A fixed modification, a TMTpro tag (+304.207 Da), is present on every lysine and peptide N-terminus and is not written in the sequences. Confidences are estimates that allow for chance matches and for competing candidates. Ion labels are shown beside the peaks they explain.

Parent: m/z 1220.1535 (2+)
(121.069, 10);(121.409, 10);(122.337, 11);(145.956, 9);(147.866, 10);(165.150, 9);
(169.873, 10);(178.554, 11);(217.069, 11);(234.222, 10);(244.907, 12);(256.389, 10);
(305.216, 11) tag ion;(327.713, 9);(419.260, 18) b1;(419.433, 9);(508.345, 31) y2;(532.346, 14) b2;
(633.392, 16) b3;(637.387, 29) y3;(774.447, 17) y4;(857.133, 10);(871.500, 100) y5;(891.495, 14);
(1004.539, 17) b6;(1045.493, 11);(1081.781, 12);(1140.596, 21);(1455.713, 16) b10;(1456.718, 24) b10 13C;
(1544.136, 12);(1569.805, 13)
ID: NLTEQNSYSNIPHEGK - firm, 99%
Modifications: only the fixed ones
Chemical formula: C93[13C]14H169N25[15N]4O35
Precursor mass error: +9.7 ppm
Matched intensity: 55%
Backbone bonds with an ion: 9 of 15
Species: Mus musculus
Observed mass: 2438.292 Da

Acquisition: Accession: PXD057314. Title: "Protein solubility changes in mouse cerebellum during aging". The analysed material came from Mus musculus. The sample: run type: fraction series; material: cerebellum; fraction: 64. The proteins underwent trypsin digestion. Spectra were acquired by HCD fragmentation; the instrument was Orbitrap Exploris 480.